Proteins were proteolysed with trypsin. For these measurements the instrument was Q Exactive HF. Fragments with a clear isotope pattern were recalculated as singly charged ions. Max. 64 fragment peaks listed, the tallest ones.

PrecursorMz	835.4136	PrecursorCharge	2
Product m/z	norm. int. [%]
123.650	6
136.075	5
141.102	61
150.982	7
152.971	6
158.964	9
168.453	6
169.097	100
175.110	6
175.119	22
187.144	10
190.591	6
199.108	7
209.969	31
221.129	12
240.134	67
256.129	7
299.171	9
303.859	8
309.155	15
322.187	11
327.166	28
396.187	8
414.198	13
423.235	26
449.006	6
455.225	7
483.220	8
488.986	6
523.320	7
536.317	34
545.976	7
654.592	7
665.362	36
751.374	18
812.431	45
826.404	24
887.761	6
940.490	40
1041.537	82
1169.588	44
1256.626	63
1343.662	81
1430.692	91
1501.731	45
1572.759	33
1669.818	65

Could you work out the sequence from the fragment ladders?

With m/z 835.4136 and charge 2+, the precursor has a neutral mass of 1668.813 Da.

Starting from water plus a proton (19.018), the y series reads from the C-terminus:
y1 175.119: +156.101 = R
y2 322.187: +147.068 = F
y3 423.235: +101.048 = T
y4 536.317: +113.082 = L/I
y5 665.362: +129.045 = E
y6 812.431: +147.069 = F
y7 940.490: +128.059 = Q
y8 1041.537: +101.047 = T
y9 1169.588: +128.051 = Q
y10 1256.626: +87.038 = S
y11 1343.662: +87.036 = S
y12 1430.692: +87.030 = S
y13 1501.731: +71.039 = A
y14 1572.759: +71.028 = A
Step from the final y ion to the whole peptide (MH+): 97.06 = P

b series, read from the N-terminus, beginning at a proton (1.007):
b2 169.097: +168.090 = a gap consistent with A + P
b3 240.134: +71.037 = A
b4 327.166: +87.032 = S
b5 414.198: +87.032 = S

The spectrum is assigned to PAASSSQTQFELTFR, calculated mass 1668.811 Da. Caveat: nothing in these steps tells L from I.

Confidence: 99%
Peak annotations:
a2: 141.102
b2: 169.097
y1: 175.119
b3: 240.134
a4: 299.171
b4-H2O: 309.155
y2: 322.187
b4: 327.166
b5-H2O: 396.187
b5: 414.198
y3: 423.235
b6-H2O: 483.220
y4: 536.317
y5: 665.362
y13^2+: 751.374
y6: 812.431
precursor-H2O^2+: 826.404
y7: 940.490
y8: 1041.537
y9: 1169.588
y10: 1256.626
y11: 1343.662
y12: 1430.692
y13: 1501.731
y14: 1572.759
precursor: 1669.818